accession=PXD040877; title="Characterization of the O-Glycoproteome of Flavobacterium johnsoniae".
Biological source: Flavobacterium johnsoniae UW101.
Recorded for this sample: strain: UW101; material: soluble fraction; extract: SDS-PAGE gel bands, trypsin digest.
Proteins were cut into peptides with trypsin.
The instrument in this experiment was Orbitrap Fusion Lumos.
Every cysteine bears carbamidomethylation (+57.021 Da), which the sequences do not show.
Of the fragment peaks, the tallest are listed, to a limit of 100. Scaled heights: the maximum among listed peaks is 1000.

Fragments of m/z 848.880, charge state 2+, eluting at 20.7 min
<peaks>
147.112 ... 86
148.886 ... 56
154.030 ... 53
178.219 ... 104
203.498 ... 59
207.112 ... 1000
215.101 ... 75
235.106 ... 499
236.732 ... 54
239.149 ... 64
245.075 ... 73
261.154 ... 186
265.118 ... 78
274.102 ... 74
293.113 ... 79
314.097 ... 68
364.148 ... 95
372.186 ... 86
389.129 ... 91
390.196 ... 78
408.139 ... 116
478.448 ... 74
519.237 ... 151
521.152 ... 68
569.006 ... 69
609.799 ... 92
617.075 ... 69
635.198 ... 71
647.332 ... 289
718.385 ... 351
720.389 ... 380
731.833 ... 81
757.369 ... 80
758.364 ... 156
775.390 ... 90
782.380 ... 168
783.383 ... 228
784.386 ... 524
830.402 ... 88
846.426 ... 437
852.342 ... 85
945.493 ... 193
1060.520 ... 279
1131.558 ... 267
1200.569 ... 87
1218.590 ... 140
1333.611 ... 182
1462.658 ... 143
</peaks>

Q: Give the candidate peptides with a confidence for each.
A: AYEDSADVAQKEENK, probability 99%

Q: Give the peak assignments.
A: [(147.112, "y1"), (207.112, "a2"), (215.101, "internal DV"), (235.106, "b2"), (245.075, "internal ED"), (261.154, "y2"), (265.118, "internal YE-28"), (274.102, "internal DSA"), (293.113, "internal YE"), (364.148, "b3"), (372.186, "y3-18"), (389.129, "internal DSAD"), (390.196, "y3"), (408.139, "internal YED"), (519.237, "y4"), (609.799, "y11^2"), (647.332, "y5"), (731.833, "y13^2"), (758.364, "y6-17"), (775.390, "y6"), (846.426, "y7"), (945.493, "y8"), (1060.520, "y9"), (1131.558, "y10"), (1200.569, "y11-18"), (1218.590, "y11"), (1333.611, "y12"), (1462.658, "y13")]

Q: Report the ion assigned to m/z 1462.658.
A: Identity of m/z 1462.658: y13 - the last 13 residues (EDSADVAQKEENK), charge 1+.

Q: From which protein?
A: ABC transporter related (Fjoh_4996, A5F9X7), residues 522 to 536.

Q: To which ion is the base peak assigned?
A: Identity of m/z 207.112: a2 - the first 2 residues (AY), charge 1+, minus CO.